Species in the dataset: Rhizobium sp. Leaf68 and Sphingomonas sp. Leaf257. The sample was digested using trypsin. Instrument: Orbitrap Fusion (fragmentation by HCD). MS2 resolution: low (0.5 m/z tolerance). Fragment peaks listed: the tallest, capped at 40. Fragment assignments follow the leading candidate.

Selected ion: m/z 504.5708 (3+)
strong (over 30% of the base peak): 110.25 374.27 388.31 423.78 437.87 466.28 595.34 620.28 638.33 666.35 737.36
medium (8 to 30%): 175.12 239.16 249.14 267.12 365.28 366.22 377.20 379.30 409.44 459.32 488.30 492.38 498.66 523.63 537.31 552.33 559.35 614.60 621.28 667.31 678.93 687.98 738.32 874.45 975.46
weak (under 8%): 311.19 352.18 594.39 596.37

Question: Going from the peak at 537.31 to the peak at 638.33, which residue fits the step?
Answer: The gap is 101.02, which matches threonine (T), residue mass 101.05.

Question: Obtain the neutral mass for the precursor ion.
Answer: 1510.691 Da. Working: subtract the proton mass 1.00728 from the m/z, then multiply by 3.

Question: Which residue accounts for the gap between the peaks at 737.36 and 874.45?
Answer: A residue mass of 137.06, that of histidine (H), matches the observed gap of 137.09.

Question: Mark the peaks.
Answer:
- 175.12: y_1
- 595.34: y_5
- 666.35: y_6
- 737.36: y_7
- 874.45: y_8
- 437.87: y_8 2+
- 975.46: y_9
- 488.30: y_9 2+
- 559.35: y_11 2+
- 687.98: y_13 2+
- 267.12: b_2
- 537.31: b_5
- 638.33: b_6
- 388.31: b_7 2+
- 423.78: b_8 2+
- 459.32: b_9 2+
- 552.33: b_11 2+
- 678.93: y_13-H2O 2+
- 249.14: b_2-H2O
- 377.20: b_3-H2O
- 620.28: b_6-H2O
- 379.30: b_7-H2O 2+
- 239.16: a_2
- 466.28: y_4 or b_4
- 523.63: b_10 2+ or y_10 2+
- 498.66: p-H2O 3+
- 110.25: H immonium
- 596.37: y_5 iso1
- 667.31: y_6 iso1
- 738.32: y_7 iso1

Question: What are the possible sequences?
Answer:
  HEQAATHAAEGYAR, 0.99

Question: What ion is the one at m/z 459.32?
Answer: The ion b_9 2+ gives the peak at m/z 459.32; it corresponds to the first 9 residues (HEQAATHAA), charge 2+.

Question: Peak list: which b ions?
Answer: b2, b5, b6, b7, b8, b9 and b11.

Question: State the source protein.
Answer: Acetolactate synthase (SB4_18280, A0A147IJU3, Sphingomonas sanguinis), residues 50 to 63; the same sequence is also encoded elsewhere (other genes: 6).